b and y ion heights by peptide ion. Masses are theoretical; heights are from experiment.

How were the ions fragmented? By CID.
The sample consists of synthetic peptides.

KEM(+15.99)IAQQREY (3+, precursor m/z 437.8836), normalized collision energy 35
(182.081,17) <y(1)>
(258.145,2) <b(2)>
(259.636,7) <b(4)²⁺>
(295.154,74) <b(5)²⁺>
(298.145,8) <y(4)²⁺>
(311.124,3) <y(2)>
(359.184,39) <b(6)²⁺>
(362.175,30) <y(5)²⁺>
(397.693,13) <y(6)²⁺>
(405.180,14) <b(3)>
(423.213,36) <b(7)²⁺>
(454.235,6) <y(7)²⁺>
(467.225,28) <y(3)>
(501.263,19) <b(8)²⁺>
(518.264,71) <b(4)>
(527.753,2) <y(8)²⁺>
(565.785,100) <b(9)²⁺>
(589.301,36) <b(5)>
(592.274,2) <y(9)²⁺>
(595.283,70) <y(4)>
(717.360,5) <b(6)>
(723.342,53) <y(5)>
(794.379,1) <y(6)>

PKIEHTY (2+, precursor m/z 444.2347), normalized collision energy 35
(182.081,15) <y(1)>
(226.155,44) <b(2)>
(234.644,2) <b(4)²⁺>
(283.129,49) <y(2)>
(303.174,6) <b(5)²⁺>
(331.661,11) <y(5)²⁺>
(339.239,16) <b(3)>
(353.698,100) <b(6)²⁺>
(395.708,17) <y(6)²⁺>
(420.188,19) <y(3)>
(468.282,11) <b(4)>
(549.230,15) <y(4)>
(605.341,56) <b(5)>
(662.314,88) <y(5)>
(706.388,13) <b(6)>
(790.409,13) <y(6)>

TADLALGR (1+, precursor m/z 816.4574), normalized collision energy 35
(288.119,2) <b(3)>
(345.224,2) <y(3)>
(401.203,1) <b(4)>
(416.262,2) <y(4)>
(472.240,4) <b(5)>
(529.346,100) <y(5)>
(585.324,2) <b(6)>
(644.373,7) <y(6)>

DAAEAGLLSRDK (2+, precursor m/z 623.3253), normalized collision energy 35
(187.071,7) <b(2)>
(258.108,11) <b(3)>
(262.140,4) <y(2)>
(366.224,1) <y(6)²⁺>
(387.151,10) <b(4)>
(394.735,3) <y(7)²⁺>
(418.241,10) <y(3)>
(430.253,9) <y(8)²⁺>
(458.188,7) <b(5)>
(492.759,6) <b(10)²⁺>
(494.775,22) <y(9)²⁺>
(505.273,35) <y(4)>
(515.210,10) <b(6)>
(530.293,29) <y(10)²⁺>
(550.273,6) <b(11)²⁺>
(565.812,100) <y(11)²⁺>
(618.357,12) <y(5)>
(628.294,3) <b(7)>
(731.441,18) <y(6)>
(741.378,8) <b(8)>
(788.462,72) <y(7)>
(828.410,3) <b(9)>
(859.500,53) <y(8)>
(984.511,10) <b(10)>
(988.542,14) <y(9)>
(1059.579,3) <y(10)>
(1099.538,16) <b(11)>

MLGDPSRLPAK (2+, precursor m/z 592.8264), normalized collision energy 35
(218.150,2) <y(2)>
(245.132,12) <b(2)>
(302.153,2) <b(3)>
(315.203,15) <y(3)>
(384.740,21) <y(7)²⁺>
(417.180,27) <b(4)>
(428.287,8) <y(4)>
(442.253,3) <y(8)²⁺>
(470.764,13) <y(9)²⁺>
(484.255,5) <b(9)²⁺>
(514.233,6) <b(5)>
(519.774,2) <b(10)²⁺>
(527.306,19) <y(10)²⁺>
(584.388,100) <y(5)>
(601.265,1) <b(6)>
(671.420,2) <y(6)>
(757.366,5) <b(7)>
(768.473,93) <y(7)>
(870.450,18) <b(8)>
(883.500,6) <y(8)>
(940.521,25) <y(9)>
(967.503,3) <b(9)>
(1038.540,15) <b(10)>
(1053.605,3) <y(10)>

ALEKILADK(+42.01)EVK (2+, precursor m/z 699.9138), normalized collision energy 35
(246.181,4) <y(2)>
(314.171,5) <b(3)>
(334.721,1) <b(6)²⁺>
(375.224,2) <y(3)>
(442.266,9) <b(4)>
(512.805,2) <b(9)²⁺>
(543.332,18) <y(9)²⁺>
(545.329,46) <y(4)>
(555.350,36) <b(5)>
(577.327,3) <b(10)²⁺>
(607.853,14) <y(10)²⁺>
(626.861,2) <b(11)²⁺>
(660.356,21) <y(5)>
(664.395,4) <y(11)²⁺>
(668.434,23) <b(6)>
(731.393,47) <y(6)>
(739.471,11) <b(7)>
(844.477,100) <y(7)>
(854.498,31) <b(8)>
(957.562,66) <y(8)>
(1024.604,3) <b(9)>
(1085.656,10) <y(9)>
(1153.646,13) <b(10)>
(1214.699,5) <y(10)>
(1252.715,11) <b(11)>

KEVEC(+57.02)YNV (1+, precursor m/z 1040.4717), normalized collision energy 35
(357.213,6) <b(3)>
(395.193,3) <y(3)>
(486.256,18) <b(4)>
(555.223,10) <y(4)>
(646.286,25) <b(5)>
(684.266,6) <y(5)>
(783.334,11) <y(6)>
(809.350,100) <b(6)>
(912.377,6) <y(7)>
(923.393,79) <b(7)>

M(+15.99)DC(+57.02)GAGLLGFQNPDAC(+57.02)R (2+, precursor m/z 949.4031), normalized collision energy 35
(335.150,7) <y(2)>
(406.187,14) <y(3)>
(423.100,3) <b(3)>
(521.214,2) <y(4)>
(532.733,1) <y(9)²⁺>
(551.159,6) <b(5)>
(608.180,4) <b(6)>
(618.266,71) <y(5)>
(674.327,1) <y(12)²⁺>
(721.264,19) <b(7)>
(732.309,52) <y(6)>
(818.372,19) <y(15)²⁺>
(834.348,37) <b(8)>
(860.368,33) <y(7)>
(875.885,2) <y(16)²⁺>
(891.370,9) <b(9)>
(1007.436,18) <y(8)>
(1038.438,12) <b(10)>
(1064.458,100) <y(9)>
(1166.497,19) <b(11)>
(1177.542,40) <y(10)>
(1280.540,35) <b(12)>
(1290.626,8) <y(11)>
(1347.647,20) <y(12)>
(1418.685,3) <y(13)>
(1475.706,8) <y(14)>
(1492.620,4) <b(14)>
(1563.657,5) <b(15)>
(1723.687,3) <b(16)>

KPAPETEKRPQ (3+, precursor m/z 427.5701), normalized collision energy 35
(226.155,2) <b(2)>
(244.129,2) <y(2)>
(264.666,3) <y(4)²⁺>
(329.188,5) <y(5)²⁺>
(377.193,1) <b(7)²⁺>
(379.711,46) <y(6)²⁺>
(394.245,1) <b(4)>
(400.230,5) <y(3)>
(492.759,17) <y(8)²⁺>
(519.291,5) <b(9)²⁺>
(523.287,6) <b(5)>
(528.325,21) <y(4)>
(567.817,3) <b(10)²⁺>
(576.804,100) <y(10)²⁺>
(624.335,2) <b(6)>
(657.368,1) <y(5)>
(758.416,1) <y(6)>